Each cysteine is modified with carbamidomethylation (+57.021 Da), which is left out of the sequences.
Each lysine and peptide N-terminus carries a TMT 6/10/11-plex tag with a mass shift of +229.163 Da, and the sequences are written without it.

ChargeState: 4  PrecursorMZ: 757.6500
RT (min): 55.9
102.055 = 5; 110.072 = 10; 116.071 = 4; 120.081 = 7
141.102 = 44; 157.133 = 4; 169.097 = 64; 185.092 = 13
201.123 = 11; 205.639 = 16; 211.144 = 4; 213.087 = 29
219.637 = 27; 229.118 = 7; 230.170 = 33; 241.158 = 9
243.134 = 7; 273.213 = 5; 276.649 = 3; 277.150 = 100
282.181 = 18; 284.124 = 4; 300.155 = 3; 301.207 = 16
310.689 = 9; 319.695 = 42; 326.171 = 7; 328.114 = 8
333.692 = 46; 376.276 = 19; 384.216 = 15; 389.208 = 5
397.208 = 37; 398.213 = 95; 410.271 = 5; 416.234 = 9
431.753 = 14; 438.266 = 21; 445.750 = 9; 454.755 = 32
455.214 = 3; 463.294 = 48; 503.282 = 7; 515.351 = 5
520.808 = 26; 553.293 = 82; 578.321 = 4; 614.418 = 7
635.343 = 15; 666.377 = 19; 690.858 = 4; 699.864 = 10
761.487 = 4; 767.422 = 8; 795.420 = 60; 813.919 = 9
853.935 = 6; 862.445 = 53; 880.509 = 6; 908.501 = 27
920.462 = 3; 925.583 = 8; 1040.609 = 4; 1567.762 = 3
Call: AHDLELPALDPDLENDDFFVRK
Conf.: 0.99
Alternatives: none
PTMs: only the fixed ones; From protein: LIM domain only 7 (Lmo7, A0AAQ4VMW3); Protein positions: 446-467; Residues whose order the peaks leave open: A8-D10, D12-L13, F18-R21
Annotated peaks:
immonium E: 102.055
immonium H: 110.072
immonium F: 120.081
int. PA-28: 141.102
int. PA: 169.097
int. DP-28: 185.092
int. DL-28: 201.123
int. LP: 211.144
int. DP: 213.087
b2(2+): 219.637
int. DL: 229.118
intact tag: 230.170
int. LE: 243.134
a1: 273.213
b3(2+): 277.150
int. LPA: 282.181
int. ALD: 300.155
b1: 301.207
int. LDP: 326.171
int. DPD: 328.114
b4(2+): 333.692
y1: 376.276
b5-18(2+): 389.208
int. PALD: 397.208
b5(2+): 398.213
a2: 410.271
b2: 438.266
b6-18(2+): 445.750
b6(2+): 454.755
int. PDLE: 455.214
y5(2+): 463.294
b7(2+): 503.282
y2-17: 515.351
y6(2+): 520.808
b3: 553.293
y7(2+): 578.321
y3-17: 614.418
y8(2+): 635.343
b4: 666.377
y9-18(2+): 690.858
y9(2+): 699.864
y4-17: 761.487
a5: 767.422
b5: 795.420
y11(2+): 813.919
y12-17(2+): 853.935
y12(2+): 862.445
a6: 880.509
b6: 908.501
y5: 925.583
y6: 1040.609

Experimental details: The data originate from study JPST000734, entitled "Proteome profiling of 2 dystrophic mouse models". Organism(s): Mus musculus. Recorded for this sample: strain: C57BL/6 background; material: tibialis anterior muscle; health: mixed: healthy and Duchenne muscular dystrophy models; time: 16 weeks of age; multiplexed genotypes: wild type, mdx, mdx52 (3 mice each); fraction: IEF fraction 24. The protease used was trypsin. Spectra were recorded on Q Exactive using HCD fragmentation.